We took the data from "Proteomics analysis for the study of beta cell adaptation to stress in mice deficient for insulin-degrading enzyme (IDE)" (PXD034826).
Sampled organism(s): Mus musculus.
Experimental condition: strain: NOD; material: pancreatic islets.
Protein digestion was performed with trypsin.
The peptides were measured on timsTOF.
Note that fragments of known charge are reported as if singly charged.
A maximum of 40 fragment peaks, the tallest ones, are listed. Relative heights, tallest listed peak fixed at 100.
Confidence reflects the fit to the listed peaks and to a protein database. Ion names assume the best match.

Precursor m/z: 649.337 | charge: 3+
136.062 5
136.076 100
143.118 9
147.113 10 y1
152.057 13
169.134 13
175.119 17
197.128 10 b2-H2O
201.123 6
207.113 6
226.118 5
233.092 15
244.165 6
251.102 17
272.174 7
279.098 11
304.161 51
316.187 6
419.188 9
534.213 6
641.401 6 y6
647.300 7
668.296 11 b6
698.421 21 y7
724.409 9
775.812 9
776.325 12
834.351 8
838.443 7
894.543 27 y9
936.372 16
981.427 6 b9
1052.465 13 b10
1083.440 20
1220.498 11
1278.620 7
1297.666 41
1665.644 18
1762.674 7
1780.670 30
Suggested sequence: LTH(cam)GDSPSEAPVGPLGQVK (prob. 25%); (cam)-LTHGDSPSEAPVGPLGQVK (prob. 5%); another sequence or form (prob. 70%)